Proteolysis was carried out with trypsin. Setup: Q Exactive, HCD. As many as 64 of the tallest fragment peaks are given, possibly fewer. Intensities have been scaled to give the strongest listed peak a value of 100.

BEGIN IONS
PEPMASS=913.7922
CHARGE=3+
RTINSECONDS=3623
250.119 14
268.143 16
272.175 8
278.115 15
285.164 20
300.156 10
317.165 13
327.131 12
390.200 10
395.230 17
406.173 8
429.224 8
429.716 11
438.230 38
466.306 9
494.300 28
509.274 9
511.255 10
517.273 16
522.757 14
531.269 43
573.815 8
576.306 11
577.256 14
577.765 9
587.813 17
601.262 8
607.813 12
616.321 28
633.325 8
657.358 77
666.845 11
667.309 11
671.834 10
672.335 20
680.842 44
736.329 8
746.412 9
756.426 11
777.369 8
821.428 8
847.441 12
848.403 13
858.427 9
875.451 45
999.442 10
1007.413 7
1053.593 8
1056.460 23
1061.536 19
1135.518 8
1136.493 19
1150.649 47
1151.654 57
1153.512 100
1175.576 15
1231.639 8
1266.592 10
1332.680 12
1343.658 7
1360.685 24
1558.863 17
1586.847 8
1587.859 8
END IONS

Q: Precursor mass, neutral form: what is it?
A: First m/z − 1.00728, then × 3: 2738.355 Da.

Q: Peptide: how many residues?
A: Length: 25 residues.

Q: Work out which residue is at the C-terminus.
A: K = lysine.

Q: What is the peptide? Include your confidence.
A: QRPGHGLEWIGEILPGSGSTNYNEK
Confidence in the match: 0.99

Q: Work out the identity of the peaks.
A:
y3: 390.200
y5: 667.309
y9: 999.442
y10: 1056.460
y11: 1153.512
y11++: 577.256
y12: 1266.592
b2: 285.164
b5: 576.306
b6: 633.325
b6++: 317.165
b7: 746.412
b8: 875.451
b8++: 438.230
b9: 1061.536
b9++: 531.269
b10++: 587.813
b11: 1231.639
b11++: 616.321
b12: 1360.685
b12++: 680.842
b14: 1586.847
b22++: 1175.576
y11-H2O: 1135.518
y11-NH3: 1136.493
b2-NH3: 268.143
b8-NH3: 858.427
b8-H2O++: 429.224
b8-NH3++: 429.716
b9-NH3++: 522.757
b11-NH3++: 607.813
b12-NH3: 1343.658
b12-H2O++: 671.834
b12-NH3++: 672.335
a12: 1332.680
a14: 1558.863
internal NY-CO: 250.119
internal NY: 278.115
internal GLE: 300.156
b14 isotope: 1587.859

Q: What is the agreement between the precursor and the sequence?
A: Theoretical m/z 913.7877; mass error +4.9 ppm.

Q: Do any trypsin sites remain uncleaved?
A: None were missed.